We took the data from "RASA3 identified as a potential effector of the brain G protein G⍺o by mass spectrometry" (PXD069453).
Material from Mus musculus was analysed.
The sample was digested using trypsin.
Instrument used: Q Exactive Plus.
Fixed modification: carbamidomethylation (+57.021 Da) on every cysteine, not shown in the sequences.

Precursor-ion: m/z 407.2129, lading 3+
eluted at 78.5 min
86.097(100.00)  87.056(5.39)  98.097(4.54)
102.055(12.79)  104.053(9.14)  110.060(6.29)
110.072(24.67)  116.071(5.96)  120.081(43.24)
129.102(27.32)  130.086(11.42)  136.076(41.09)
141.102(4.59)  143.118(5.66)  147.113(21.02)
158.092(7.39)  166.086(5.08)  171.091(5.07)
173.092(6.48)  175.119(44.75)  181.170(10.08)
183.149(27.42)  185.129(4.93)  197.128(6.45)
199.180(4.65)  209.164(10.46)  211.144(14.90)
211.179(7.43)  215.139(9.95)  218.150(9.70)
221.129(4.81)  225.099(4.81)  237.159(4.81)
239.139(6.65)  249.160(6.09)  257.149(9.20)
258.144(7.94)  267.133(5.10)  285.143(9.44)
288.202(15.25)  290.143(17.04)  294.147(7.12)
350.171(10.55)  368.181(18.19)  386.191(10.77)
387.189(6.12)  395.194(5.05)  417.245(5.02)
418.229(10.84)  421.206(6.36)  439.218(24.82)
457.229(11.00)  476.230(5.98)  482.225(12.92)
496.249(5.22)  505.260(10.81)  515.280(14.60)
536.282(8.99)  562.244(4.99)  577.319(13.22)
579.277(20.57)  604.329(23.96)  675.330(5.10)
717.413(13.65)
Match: [+42.0106]-EITALAPSTM[+15.9949]K, 0.85
Molecular formula: C52H90N12O19S
Monoisotopic mass: 1218.6166 Da
Intensity explained: 43%
Observed mass: 1218.617 Da
Fragment annotation:
- 147.113: y1 +K
- 294.147: y2 +M[+15.9949]
- 395.194: y3 +T
- 482.225: y4 +S
- 579.277: y5 +P
- 290.143: y5^2+
- 285.143: b2 +[+42.0106]-EI
- 386.191: b3 +T
- 457.229: b4 +A
- 129.102: y1-18
- 130.086: y1-17
- 418.229: y4-64
- 515.280: y5-64
- 258.144: y5-64^2+
- 267.133: b2-18
- 368.181: b3-18
- 439.218: b4-18
- 257.149: a2
- 86.097: imm. L/I
- 102.055: imm. E
- 104.053: imm. M